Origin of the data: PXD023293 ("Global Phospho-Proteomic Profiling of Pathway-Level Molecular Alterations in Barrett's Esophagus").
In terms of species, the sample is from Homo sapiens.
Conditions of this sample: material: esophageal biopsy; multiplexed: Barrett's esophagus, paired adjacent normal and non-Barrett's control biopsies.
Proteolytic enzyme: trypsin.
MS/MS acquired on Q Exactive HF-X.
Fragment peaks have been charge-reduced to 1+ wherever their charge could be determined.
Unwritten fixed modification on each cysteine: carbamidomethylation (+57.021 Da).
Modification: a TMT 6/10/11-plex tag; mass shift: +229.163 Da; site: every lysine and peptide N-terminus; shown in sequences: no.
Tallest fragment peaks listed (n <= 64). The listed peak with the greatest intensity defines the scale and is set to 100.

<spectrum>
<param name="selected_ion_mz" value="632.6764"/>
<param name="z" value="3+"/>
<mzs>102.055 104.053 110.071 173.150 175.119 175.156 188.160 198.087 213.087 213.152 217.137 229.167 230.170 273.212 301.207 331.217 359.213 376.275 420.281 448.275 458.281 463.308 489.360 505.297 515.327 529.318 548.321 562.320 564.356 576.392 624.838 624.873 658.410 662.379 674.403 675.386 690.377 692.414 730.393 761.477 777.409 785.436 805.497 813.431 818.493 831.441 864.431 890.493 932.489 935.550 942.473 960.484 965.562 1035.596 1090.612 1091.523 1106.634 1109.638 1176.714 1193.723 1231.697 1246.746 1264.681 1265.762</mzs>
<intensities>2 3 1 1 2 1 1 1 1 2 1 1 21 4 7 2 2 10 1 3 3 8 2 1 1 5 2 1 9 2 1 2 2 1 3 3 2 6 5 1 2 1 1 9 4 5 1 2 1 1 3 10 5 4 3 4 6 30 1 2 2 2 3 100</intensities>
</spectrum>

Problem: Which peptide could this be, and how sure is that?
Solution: EVASNTEMIQTSK
Est. probability: 99%

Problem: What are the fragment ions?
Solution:
376.28 → y1
463.31 → y2
564.36 → y3
692.41 → y4
805.50 → y5
359.21 → b1
458.28 → b2
529.32 → b3
730.39 → b5
831.44 → b6
960.48 → b7
1091.52 → b8
674.40 → y4-H2O
675.39 → y4-NH3
813.43 → b6-H2O
942.47 → b7-H2O
331.22 → a1
932.49 → a7
102.06 → immonium E
104.05 → immonium M
230.17 → tag ion

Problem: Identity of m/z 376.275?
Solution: You are looking at y1 at m/z 376.275, which corresponds to the last residue (K), charge 1+.

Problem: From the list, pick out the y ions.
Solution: y1, y2, y3, y4 and y5.

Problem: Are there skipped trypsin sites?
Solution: None.